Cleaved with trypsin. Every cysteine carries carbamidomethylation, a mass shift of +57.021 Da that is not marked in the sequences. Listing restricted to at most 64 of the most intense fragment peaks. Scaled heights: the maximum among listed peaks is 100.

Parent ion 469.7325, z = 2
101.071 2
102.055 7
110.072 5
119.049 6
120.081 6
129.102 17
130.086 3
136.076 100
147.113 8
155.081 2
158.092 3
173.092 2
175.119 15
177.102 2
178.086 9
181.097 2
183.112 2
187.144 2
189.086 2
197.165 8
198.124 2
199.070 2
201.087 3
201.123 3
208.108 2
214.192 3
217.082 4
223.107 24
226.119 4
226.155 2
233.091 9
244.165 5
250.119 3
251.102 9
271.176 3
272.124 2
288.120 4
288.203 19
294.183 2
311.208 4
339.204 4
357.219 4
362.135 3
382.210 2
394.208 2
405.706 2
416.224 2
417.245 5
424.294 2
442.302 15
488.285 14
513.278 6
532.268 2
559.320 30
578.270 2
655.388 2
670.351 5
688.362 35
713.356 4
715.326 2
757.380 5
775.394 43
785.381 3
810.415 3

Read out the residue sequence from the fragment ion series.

The precursor ion (m/z 469.7325, charge 2+) has a neutral mass of 937.450 Da.

y ladder (C-terminus first), start = water + proton (19.018):
y1 175.119: +156.101 = R
y2 288.203: +113.084 = L/I
y3 417.245: +129.042 = E
y4 488.285: +71.040 = A
y5 559.320: +71.035 = A
y6 688.362: +129.042 = E
y7 775.394: +87.032 = S
From the end of the y ladder to the whole peptide (MH+): 163.06 = Y

The spectrum is assigned to YSEAAELR, calculated mass 937.451 Da. The ladders do not distinguish L from I.

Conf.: 99%
Peak identities: {"136.08": "immonium Y", "775.39": "y7", "688.36": "y6", "559.32": "y5", "223.11": "a2", "288.20": "y2", "175.12": "y1", "488.29": "y4", "233.09": "b2-H2O", "251.10": "b2", "102.06": "immonium E", "417.25": "y3", "757.38": "y7-H2O", "670.35": "y6-H2O", "288.12": "internal SEA", "217.08": "internal SE", "271.18": "y2-NH3", "362.14": "b3-H2O", "201.09": "internal EA", "158.09": "y1-NH3", "189.09": "internal SE-CO", "272.12": "internal EAA", "199.07": "internal SE-H2O", "173.09": "internal EA-CO"}